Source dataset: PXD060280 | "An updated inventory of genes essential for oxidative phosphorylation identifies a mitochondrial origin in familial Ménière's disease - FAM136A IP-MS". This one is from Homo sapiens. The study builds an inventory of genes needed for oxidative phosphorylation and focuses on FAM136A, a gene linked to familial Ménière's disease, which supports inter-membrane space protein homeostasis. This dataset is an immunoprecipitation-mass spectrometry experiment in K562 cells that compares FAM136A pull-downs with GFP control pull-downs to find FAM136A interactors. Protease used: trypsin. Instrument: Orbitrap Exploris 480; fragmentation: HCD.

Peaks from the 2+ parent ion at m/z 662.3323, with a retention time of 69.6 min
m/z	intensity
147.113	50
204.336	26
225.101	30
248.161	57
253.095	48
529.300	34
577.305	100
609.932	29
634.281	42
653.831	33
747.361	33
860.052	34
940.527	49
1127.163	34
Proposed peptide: DHMHLIPTMTK (near certain, 99%)
Modifications: none | Precursor mass error: +1.9 ppm | Explained intensity: 74% | Cleavages seen: 6 of 10 | Protein's organism: Homo sapiens | Measured neutral mass: 1322.650 Da | Peptide ends: one end was not made by the enzyme
Peak identities:
  577.31 y5
  248.16 y2
  147.11 y1
  940.53 y8
  253.10 b2
  634.28 b5
  747.36 b6
  653.83 precursor-NH3(2+)
  225.10 a2